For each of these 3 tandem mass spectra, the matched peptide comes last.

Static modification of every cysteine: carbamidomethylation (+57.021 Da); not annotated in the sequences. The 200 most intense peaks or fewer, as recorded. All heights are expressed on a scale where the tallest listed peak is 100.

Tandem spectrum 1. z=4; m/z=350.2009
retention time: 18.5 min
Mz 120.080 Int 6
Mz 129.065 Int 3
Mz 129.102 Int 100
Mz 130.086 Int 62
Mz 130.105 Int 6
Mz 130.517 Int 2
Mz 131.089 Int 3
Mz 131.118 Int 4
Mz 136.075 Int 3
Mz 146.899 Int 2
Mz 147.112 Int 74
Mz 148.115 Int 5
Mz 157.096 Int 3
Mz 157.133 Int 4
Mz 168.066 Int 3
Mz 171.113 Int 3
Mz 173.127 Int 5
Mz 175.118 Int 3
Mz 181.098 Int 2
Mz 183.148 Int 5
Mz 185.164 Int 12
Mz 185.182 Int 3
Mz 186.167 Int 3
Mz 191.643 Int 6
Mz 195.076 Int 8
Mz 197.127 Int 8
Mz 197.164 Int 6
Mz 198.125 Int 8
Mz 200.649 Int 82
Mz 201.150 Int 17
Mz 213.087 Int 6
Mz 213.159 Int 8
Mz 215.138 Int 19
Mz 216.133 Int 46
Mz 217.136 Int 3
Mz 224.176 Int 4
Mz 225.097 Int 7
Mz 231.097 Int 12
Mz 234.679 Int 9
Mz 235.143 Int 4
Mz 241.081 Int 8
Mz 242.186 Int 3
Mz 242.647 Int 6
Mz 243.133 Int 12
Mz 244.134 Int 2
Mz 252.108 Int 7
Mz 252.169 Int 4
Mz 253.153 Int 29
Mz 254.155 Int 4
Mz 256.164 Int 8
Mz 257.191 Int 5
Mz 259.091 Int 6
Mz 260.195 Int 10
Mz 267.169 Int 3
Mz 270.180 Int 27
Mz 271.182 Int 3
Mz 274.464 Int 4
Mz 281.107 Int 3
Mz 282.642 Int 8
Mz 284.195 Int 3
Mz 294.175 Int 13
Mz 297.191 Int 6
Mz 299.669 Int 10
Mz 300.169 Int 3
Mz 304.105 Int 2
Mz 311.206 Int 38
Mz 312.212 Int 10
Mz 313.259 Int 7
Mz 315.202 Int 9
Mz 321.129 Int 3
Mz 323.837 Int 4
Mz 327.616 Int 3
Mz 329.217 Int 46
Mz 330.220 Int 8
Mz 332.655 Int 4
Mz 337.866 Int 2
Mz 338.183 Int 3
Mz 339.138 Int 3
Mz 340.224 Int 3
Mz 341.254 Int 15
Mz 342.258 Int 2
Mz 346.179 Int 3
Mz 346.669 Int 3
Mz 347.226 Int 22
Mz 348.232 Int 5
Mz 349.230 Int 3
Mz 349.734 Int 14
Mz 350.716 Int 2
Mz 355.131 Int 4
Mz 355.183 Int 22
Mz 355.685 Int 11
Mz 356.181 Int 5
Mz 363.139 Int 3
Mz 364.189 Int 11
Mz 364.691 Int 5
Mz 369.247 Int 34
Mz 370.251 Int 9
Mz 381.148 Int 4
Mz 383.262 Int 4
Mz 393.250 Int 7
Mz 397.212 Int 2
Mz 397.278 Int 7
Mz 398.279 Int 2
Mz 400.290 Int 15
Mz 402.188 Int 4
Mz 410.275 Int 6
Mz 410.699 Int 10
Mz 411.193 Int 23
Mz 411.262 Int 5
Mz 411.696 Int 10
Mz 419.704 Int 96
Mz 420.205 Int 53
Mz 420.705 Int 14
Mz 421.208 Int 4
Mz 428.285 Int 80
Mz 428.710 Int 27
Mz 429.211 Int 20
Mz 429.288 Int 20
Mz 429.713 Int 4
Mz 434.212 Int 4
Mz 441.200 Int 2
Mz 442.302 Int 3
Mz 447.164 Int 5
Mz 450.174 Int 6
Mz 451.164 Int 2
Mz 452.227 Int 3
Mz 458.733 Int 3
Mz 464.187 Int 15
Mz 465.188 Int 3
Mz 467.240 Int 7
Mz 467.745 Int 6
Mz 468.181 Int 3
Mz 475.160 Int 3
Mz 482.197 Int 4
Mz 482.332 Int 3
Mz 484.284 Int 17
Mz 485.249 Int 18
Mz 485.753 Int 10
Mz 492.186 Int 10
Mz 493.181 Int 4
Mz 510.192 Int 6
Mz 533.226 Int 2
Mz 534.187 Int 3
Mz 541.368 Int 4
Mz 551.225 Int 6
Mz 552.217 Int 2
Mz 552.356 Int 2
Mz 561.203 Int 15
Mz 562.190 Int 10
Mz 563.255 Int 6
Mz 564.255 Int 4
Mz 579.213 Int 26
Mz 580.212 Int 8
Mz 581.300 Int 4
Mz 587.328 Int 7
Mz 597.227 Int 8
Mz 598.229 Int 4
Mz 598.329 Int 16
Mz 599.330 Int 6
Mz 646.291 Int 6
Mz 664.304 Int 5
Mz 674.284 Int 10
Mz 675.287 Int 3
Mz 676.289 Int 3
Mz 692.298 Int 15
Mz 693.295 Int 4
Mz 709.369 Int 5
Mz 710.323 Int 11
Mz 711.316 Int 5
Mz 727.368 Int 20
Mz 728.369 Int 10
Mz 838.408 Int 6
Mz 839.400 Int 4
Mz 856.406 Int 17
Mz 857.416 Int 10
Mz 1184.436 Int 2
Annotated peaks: 147.11 is y1, 260.20 is y2, 347.23 is y3, 484.28 is y4, 242.65 is y4^2+, 598.33 is y5, 299.67 is y5^2+, 727.37 is y6, 364.19 is y6^2+, 856.41 is y7, 428.71 is y7^2+, 485.25 is y8^2+, 323.84 is y8^3+, 216.13 is b2, 329.22 is b3, 428.29 is b4, 541.37 is b5, 129.10 is y1-18, 130.09 is y1-17, 242.19 is y2-18, 581.30 is y5-17, 709.37 is y6-18, 355.18 is y6-18^2+, 838.41 is y7-18, 419.70 is y7-18^2+, 198.13 is b2-18, 311.21 is b3-18, 410.28 is b4-18, 411.26 is b4-17, 400.29 is a4, 185.16 is int(LV-28), 213.16 is int(LV), 215.14 is int(LE-28), 225.10 is int(HS), 231.10 is int(EE-28), 241.08 is int(EE-18), 243.13 is int(LE), 252.11 is int(NH), 259.09 is int(EE), 321.13 is int(NHS-18), 338.18 is int(HSI), 339.14 is int(NHS), 341.25 is int(KLV), 363.14 is int(ENH-18), 381.15 is int(ENH), 468.18 is int(ENHS), 510.19 is int(EENH), 130.11 is y1-18 iso1, 131.09 is y1-17 iso1, 148.12 is y1 iso1, 186.17 is int(LV-28) iso1, 217.14 is b2 iso1, 244.13 is int(LE) iso1, 300.17 is y5^2+ iso1, 312.21 is b3-18 iso1, 330.22 is b3 iso1, 342.26 is int(KLV) iso1, 348.23 is y3 iso1, 355.69 is y6-18^2+ iso1, 364.69 is y6^2+ iso1, 420.21 is y7-18^2+ iso1, 420.71 is y7-18^2+ iso2, 421.21 is y7-18^2+ iso3, 429.21 is y7^2+ iso1, 429.29 is b4 iso1, 429.71 is y7^2+ iso2, 485.75 is y8^2+ iso1, 599.33 is y5 iso1, 728.37 is y6 iso1, 857.42 is y7 iso1
Matches: {"SKLVLEENHSIK picked at isotope +1": "very strong, 99%"}
Formula: C61H105N17O20
Intensity explained: 60%

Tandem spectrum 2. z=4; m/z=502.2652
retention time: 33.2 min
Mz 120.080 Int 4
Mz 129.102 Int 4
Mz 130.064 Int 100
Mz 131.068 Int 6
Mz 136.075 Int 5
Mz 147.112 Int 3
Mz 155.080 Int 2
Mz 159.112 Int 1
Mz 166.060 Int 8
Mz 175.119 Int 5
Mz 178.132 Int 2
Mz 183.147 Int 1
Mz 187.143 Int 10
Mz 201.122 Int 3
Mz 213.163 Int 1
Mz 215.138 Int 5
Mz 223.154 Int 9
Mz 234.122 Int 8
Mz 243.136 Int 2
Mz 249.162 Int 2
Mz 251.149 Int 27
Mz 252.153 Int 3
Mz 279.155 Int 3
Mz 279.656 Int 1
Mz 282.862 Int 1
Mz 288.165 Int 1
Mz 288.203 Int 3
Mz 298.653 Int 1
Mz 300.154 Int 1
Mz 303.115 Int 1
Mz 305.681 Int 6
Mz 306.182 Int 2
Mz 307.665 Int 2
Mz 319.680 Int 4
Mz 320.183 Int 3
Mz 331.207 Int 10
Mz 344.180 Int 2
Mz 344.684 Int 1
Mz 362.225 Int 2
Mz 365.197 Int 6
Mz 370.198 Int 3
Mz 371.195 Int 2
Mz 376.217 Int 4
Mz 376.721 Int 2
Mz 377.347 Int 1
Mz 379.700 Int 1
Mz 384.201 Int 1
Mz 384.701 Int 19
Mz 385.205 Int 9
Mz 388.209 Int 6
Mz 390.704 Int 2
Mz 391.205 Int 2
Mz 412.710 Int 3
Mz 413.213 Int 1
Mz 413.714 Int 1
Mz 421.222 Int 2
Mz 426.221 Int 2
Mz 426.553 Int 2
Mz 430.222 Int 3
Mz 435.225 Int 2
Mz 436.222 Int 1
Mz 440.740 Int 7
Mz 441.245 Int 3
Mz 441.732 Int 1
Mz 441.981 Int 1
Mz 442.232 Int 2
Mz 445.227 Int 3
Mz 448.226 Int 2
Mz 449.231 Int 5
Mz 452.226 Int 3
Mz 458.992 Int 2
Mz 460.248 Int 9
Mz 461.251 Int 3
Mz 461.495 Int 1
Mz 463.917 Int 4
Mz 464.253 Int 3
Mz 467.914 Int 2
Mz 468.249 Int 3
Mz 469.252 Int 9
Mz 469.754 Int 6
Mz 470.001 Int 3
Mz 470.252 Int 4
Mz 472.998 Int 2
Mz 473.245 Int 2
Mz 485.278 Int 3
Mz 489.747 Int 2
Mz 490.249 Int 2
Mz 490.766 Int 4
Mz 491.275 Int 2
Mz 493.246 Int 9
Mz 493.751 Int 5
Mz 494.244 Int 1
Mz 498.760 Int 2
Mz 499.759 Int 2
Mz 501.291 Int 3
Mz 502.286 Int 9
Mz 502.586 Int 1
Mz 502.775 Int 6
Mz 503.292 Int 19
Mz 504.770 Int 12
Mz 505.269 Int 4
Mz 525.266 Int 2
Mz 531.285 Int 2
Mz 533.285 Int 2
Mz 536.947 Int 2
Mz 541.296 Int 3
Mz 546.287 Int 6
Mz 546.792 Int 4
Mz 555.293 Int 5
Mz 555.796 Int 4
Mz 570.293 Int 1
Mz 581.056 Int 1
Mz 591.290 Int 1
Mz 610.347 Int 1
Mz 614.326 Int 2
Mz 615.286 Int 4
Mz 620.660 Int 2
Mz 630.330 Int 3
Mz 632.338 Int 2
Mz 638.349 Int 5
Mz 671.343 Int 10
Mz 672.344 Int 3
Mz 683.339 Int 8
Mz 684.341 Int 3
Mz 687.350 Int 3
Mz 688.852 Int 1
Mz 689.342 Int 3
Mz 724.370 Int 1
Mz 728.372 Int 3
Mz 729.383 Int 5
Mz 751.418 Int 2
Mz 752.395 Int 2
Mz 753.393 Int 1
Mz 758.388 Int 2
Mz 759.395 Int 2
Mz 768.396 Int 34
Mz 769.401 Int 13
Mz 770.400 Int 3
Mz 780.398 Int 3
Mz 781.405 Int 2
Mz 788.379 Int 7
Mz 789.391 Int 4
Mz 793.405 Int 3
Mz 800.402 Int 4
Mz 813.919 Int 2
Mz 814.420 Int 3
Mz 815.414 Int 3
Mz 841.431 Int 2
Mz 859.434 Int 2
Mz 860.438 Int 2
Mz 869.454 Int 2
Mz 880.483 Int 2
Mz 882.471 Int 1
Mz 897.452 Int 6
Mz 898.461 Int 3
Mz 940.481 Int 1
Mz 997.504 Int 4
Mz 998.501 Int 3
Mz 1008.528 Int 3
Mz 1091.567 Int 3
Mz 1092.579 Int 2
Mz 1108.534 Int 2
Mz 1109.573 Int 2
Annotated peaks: 175.12 is y1, 331.21 is y3, 460.25 is y4, 531.29 is y5, 614.33 is y6, 307.67 is y6^2+, 800.40 is y7, 897.45 is y8, 449.23 is y8^2+, 251.15 is b2, 388.21 is b3, 638.35 is b5, 319.68 is b5^2+, 376.22 is b6^2+, 880.48 is b7, 440.74 is b7^2+, 469.25 is b8^2+, 1008.53 is b9, 504.77 is b9^2+, 1109.57 is b10, 555.29 is b10^2+, 442.23 is y4-18, 1108.53 is y11-18, 370.20 is b3-18, 1091.57 is b10-18, 546.29 is b10-18^2+, 729.38 is b13-18^2+, 223.15 is a2, 300.15 is int(LEG), 501.29 is int(HLHL), 525.27 is int(HHLH), 252.15 is b2 iso1, 320.18 is b5^2+ iso1, 376.72 is b6^2+ iso1, 441.25 is b7^2+ iso1, 461.25 is y4 iso1, 469.75 is b8^2+ iso1, 470.25 is b8^2+ iso2, 505.27 is b9^2+ iso1, 546.79 is b10-18^2+ iso1, 555.80 is b10^2+ iso1, 898.46 is y8 iso1, 1092.58 is b10-18 iso1
Matches: {"LHHLHLEGATPWT[Dehydrated]AEGVR": "strong, 85%"}
Formula: C91H136N28O24
Mass error: +1.7 ppm
Intensity explained: 29%
Organism: Caenorhabditis elegans

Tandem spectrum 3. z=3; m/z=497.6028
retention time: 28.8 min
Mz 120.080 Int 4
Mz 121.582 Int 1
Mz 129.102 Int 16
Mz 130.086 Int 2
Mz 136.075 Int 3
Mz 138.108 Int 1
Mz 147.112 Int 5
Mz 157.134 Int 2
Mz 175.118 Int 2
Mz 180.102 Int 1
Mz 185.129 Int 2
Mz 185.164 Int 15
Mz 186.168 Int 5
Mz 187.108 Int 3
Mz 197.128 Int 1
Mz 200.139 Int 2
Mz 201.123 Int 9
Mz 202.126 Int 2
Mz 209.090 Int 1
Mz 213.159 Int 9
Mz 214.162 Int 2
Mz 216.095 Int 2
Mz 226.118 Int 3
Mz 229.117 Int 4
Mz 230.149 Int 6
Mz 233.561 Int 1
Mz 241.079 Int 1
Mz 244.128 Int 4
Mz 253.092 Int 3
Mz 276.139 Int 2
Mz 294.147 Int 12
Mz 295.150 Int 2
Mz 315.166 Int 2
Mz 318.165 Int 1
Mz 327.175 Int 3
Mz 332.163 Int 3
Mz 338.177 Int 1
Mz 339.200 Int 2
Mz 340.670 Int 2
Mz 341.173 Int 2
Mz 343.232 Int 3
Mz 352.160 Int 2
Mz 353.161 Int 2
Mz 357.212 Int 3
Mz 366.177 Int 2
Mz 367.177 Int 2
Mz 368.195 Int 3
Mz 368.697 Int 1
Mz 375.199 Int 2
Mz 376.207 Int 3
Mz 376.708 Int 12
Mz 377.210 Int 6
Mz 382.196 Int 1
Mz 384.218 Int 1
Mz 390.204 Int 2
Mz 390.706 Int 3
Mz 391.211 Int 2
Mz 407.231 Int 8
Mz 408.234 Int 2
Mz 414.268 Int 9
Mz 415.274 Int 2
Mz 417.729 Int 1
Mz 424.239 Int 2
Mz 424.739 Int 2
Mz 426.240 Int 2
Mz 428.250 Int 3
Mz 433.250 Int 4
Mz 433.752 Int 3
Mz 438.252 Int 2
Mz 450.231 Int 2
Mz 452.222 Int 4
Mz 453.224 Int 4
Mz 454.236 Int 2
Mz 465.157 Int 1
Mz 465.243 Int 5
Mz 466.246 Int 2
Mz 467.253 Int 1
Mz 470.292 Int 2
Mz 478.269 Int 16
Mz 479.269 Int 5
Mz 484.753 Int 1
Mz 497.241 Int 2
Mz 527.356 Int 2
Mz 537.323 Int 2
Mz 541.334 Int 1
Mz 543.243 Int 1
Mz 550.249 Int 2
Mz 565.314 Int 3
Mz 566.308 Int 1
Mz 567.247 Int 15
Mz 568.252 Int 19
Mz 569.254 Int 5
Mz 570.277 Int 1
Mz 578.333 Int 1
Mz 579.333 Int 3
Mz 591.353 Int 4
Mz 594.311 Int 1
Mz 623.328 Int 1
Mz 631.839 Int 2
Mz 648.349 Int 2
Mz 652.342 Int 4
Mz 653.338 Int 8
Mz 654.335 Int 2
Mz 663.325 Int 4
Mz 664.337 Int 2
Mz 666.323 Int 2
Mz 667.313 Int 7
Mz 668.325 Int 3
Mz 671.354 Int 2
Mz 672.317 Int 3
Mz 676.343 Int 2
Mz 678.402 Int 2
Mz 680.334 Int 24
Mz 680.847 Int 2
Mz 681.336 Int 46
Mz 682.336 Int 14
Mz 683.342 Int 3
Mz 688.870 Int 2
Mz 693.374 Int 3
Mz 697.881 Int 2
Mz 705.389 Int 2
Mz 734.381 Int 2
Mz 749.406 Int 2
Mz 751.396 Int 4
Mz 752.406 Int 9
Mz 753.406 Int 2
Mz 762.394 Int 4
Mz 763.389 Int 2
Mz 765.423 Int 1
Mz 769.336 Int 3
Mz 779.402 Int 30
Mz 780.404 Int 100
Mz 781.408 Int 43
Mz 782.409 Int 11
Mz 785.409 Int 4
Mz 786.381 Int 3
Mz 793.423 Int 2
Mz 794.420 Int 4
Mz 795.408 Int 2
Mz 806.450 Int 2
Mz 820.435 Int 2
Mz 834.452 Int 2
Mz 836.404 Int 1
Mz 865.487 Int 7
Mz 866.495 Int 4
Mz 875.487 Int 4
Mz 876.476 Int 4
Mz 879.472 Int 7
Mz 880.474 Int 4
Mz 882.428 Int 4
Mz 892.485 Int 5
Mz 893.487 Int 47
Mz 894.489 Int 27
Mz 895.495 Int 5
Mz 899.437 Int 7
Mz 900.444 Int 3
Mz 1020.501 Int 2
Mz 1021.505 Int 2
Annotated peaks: 147.11 is y1, 294.15 is y2, 407.23 is y3, 478.27 is y4, 591.35 is y5, 705.39 is y6, 820.44 is y7, 1020.50 is y9, 688.87 is y12^2+, 229.12 is b2, 357.21 is b3, 470.29 is b4, 541.33 is b5, 785.41 is b7, 899.44 is b8, 450.23 is b8^2+, 129.10 is y1-18, 130.09 is y1-17, 230.15 is y2-64, 276.14 is y2-18, 343.23 is y3-64, 390.20 is y3-17, 414.27 is y4-64, 527.36 is y5-64, 680.33 is y12-17^2+, 339.20 is b3-18, 653.34 is b6-17, 327.18 is b6-17^2+, 882.43 is b8-17, 201.12 is a2, 202.13 is a2 iso1, 295.15 is y2 iso1, 408.23 is y3 iso1, 415.27 is y4-64 iso1, 479.27 is y4 iso1, 900.44 is b8 iso1, 1021.51 is y9 iso1
Matches: {"IDKLAEDNLAIM[Oxidation]K picked at isotope +1": "very strong, 99%"}
Formula: C64H112N16O22S
Intensity explained: 22%
Organism: Caenorhabditis elegans

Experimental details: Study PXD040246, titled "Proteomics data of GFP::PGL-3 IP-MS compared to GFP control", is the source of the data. The sample was sourced from Caenorhabditis elegans. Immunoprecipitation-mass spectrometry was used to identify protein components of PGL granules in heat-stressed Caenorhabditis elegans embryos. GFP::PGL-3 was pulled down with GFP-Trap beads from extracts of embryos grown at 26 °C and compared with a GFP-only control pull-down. Experimental condition: material: embryos; treatment: heat stress (26 °C); extract: GFP-Trap immunoprecipitation. The digesting enzyme was trypsin. Data were collected with HCD fragmentation on Orbitrap Exploris 480.